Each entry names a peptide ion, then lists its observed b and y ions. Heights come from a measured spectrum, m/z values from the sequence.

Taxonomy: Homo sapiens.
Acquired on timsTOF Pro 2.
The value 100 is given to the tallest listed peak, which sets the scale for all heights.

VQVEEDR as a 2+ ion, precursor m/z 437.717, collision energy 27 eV
```
228.1343 17 [b2]
290.1459 17 [y2]
419.1885 40 [y3]
548.2311 34 [y4]
647.2995 100 [y5]
775.3581 35 [y6]
```

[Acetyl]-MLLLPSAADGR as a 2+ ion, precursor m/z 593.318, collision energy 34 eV
```
232.1404 13 [y2]
287.1424 41 [b2]
347.1674 32 [y3]
400.2264 54 [b3]
418.2045 22 [y4]
513.3105 16 [b4]
576.2736 30 [y6]
673.3264 100 [y7]
786.4105 20 [y8]
899.4945 14 [y9]
```

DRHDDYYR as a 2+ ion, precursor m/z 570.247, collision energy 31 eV
```
501.2456 67 [y3]
524.2212 64 [b4]
616.2726 85 [y4]
639.2481 100 [b5]
731.2995 72 [y5]
802.3115 34 [b6]
868.3584 48 [y6]
965.3748 18 [b7]
```

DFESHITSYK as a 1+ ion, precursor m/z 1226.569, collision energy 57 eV
```
397.2082 89 [y3]
498.2558 70 [y4]
611.3399 39 [y5]
616.2361 100 [b5]
729.3203 100 [b6]
748.3988 39 [y6]
830.3679 79 [b7]
835.4308 88 [y7]
917.4000 68 [b8]
964.4734 39 [y8]
1080.4633 74 [b9]
```

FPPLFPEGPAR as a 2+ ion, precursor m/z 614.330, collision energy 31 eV
```
245.1284 71 [b2]
342.1812 73 [b3]
400.2303 81 [y4]
455.2653 100 [b4]
529.2729 38 [y5]
602.3337 24 [b5]
626.3256 21 [y6]
773.3940 43 [y7]
828.4291 51 [b7]
983.5309 16 [y9]
```

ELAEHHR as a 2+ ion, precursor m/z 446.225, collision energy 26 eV
```
243.1339 52 [b2]
312.1779 25 [y2]
443.2137 54 [b4]
449.2368 100 [y3]
578.2794 21 [y4]
649.3165 79 [y5]
762.4006 73 [y6]
```

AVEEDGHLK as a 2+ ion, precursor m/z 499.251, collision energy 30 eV
```
260.1969 27 [y2]
300.1554 23 [b3]
397.2558 26 [y3]
454.2773 47 [y4]
569.3042 22 [y5]
698.3468 41 [y6]
738.3053 30 [b7]
827.3893 100 [y7]
926.4578 44 [y8]
```

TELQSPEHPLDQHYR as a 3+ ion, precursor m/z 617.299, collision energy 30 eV
```
231.0975 43 [b2]
338.1823 9 [y2]
344.1816 19 [b3]
464.7354 15 [y7²⁺]
472.2402 4 [b4]
475.2412 20 [y3]
533.2649 15 [y8²⁺]
559.2722 17 [b5]
597.7861 8 [y9²⁺]
603.2997 18 [y4]
646.3126 100 [y10²⁺]
689.8286 37 [y11²⁺]
718.3267 17 [y5]
753.8578 20 [y12²⁺]
785.3676 5 [b7]
810.3999 81 [y13²⁺]
831.4108 21 [y6]
874.9212 14 [y14²⁺]
922.4265 17 [b8]
928.4636 14 [y7]
1194.5651 9 [y9]
1291.6178 14 [y10]
```

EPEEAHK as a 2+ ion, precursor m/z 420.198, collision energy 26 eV
```
284.1717 56 [y2]
355.2088 100 [y3]
356.1452 48 [b3]
484.2514 26 [y4]
485.1878 56 [b4]
613.2940 84 [y5]
693.2839 42 [b6]
710.3468 25 [y6]
```

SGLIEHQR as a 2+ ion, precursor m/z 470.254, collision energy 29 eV
```
258.1448 41 [b3]
303.1775 26 [y2]
371.2289 35 [b4]
440.2365 64 [y3]
569.2791 100 [y4]
682.3631 60 [y5]
795.4471 29 [y6]
852.4686 9 [y7]
```

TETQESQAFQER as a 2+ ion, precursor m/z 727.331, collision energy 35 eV
```
231.0975 62 [b2]
332.1452 100 [b3]
432.2201 48 [y3]
579.2885 49 [y4]
589.2464 29 [b5]
650.3256 11 [y5]
778.3842 36 [y6]
804.3370 60 [b7]
865.4163 56 [y7]
994.4589 24 [y8]
1223.5651 51 [y10]
```

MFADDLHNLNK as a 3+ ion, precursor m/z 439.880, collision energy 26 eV
```
261.1557 71 [y2]
279.1162 60 [b2]
313.1745 60 [y5²⁺]
369.7165 38 [y6²⁺]
374.2398 31 [y3]
427.2299 45 [y7²⁺]
484.7434 100 [y8²⁺]
488.2827 77 [y4]
520.2620 95 [y9²⁺]
580.2072 25 [b5]
586.2637 61 [b10²⁺]
593.7962 83 [y10²⁺]
625.3416 48 [y5]
738.4257 58 [y6]
853.4526 45 [y7]
968.4796 31 [y8]
1039.5167 43 [y9]
```

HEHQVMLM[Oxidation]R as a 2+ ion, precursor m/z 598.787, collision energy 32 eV
```
267.1088 100 [b2]
404.1677 34 [b3]
435.2384 43 [y3]
532.2263 37 [b4]
566.2789 29 [y4]
631.2947 9 [b5]
665.3473 39 [y5]
762.3351 36 [b6]
793.4059 12 [y6]
930.4648 47 [y7]
```

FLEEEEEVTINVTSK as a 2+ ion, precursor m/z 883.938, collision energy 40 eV
```
234.1448 21 [y2]
261.1598 43 [b2]
335.1925 43 [y3]
390.2024 36 [b3]
434.2609 100 [y4]
519.2449 18 [b4]
548.3038 29 [y5]
648.2875 8 [b5]
661.3879 25 [y6]
762.4356 52 [y7]
777.3301 42 [b6]
861.5040 33 [y8]
906.3727 41 [b7]
990.5466 21 [y9]
1005.4412 29 [b8]
1119.5892 32 [y10]
1432.6842 34 [b12]
```